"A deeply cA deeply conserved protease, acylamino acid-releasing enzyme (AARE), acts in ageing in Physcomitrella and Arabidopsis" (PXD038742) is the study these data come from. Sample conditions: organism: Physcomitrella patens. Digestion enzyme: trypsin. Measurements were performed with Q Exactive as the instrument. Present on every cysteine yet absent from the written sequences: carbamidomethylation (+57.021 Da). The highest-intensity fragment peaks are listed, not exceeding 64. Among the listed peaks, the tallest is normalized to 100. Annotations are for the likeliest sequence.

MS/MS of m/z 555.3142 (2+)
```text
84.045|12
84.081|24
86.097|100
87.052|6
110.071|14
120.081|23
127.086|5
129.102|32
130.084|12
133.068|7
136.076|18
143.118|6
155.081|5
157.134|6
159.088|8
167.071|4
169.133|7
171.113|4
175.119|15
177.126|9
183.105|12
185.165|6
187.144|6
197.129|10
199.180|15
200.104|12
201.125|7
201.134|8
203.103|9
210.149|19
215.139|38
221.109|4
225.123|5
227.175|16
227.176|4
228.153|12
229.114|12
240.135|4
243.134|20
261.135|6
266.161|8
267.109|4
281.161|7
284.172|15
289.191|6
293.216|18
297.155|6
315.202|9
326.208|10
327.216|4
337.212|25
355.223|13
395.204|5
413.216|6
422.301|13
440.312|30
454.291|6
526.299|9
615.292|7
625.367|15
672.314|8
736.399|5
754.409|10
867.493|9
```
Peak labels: 284.172 -> y2 +HK, 413.216 -> y3 +E, 526.299 -> y4 +I, 625.367 -> y5 +V, 754.409 -> y6 +E, 867.493 -> y7 +L, 243.134 -> b2 +EL, 129.102 -> y1-18, 130.084 -> y1-17, 266.161 -> y2-18, 395.204 -> y3-18, 736.399 -> y6-18, 225.123 -> b2-18, 215.139 -> a2, 84.045 -> Imm-E-18, 84.081 -> Imm-K-17, 86.097 -> Imm-L/I, 110.071 -> Imm-H
Leading candidate: ELLEVIEHK
P(correct): 0.99
Competing matches: none found
Modified residues: none | Formula: C50H84N12O16 | Error: +0.9 ppm | Intensity explained: 43% | Bond coverage: 6 of 8 | Observed mass: 1108.614 Da